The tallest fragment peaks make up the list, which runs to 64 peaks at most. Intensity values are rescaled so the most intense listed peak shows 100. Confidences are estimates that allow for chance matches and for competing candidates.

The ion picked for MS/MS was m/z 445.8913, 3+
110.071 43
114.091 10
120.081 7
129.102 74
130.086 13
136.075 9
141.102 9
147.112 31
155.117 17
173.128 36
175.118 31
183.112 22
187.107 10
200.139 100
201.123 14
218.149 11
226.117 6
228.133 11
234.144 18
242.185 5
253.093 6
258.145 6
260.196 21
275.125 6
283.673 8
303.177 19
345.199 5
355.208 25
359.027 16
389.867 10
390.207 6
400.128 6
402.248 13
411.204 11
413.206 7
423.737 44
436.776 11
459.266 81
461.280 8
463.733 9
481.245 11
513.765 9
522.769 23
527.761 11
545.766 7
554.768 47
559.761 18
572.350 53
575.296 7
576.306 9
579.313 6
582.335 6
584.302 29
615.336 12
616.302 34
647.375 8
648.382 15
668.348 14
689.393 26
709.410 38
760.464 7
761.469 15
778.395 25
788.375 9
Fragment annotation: {"175.12": "y(1) +R", "303.18": "y(3) +GA", "402.25": "y(4) +V", "459.27": "y(5) +G", "572.35": "y(6) +L", "709.41": "y(7) +H", "355.21": "y(7)^2", "423.74": "y(8)^2 +H", "481.25": "y(9)^2 +D", "554.77": "y(10)^2 +M(ox)", "228.13": "b(2) +NI", "522.77": "y(10)-CH4SO^2", "200.14": "a(2)", "253.09": "internal DH", "275.13": "internal HH", "400.13": "internal M(ox)DH", "110.07": "imm(H)"}
Plausible peptides:
1) NIM(ox)DHHLGVGAR 0.99
Modifications: oxidation on M3; Molecular formula: C55H90N20O17S; Error: +0.5 ppm; Bonds covered: 9 of 11; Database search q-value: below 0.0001; Neutral mass: 1334.652 Da; Residues the ladder does not order: N1-I2, G10-A11

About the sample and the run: Taxon: Maribacter sp. MAR_2009_72. Conditions of this sample: strain: MAR_2009_72 (DSM 29384); material: cells; medium: HaHa_100V with 0.3 g/L casamino acids; treatment: galactose; dose: 2 g/L; time: harvest at OD600 0.25. The sample was digested using trypsin. The peptide ions were fragmented by HCD; the mass spectrometer was Q Exactive HF.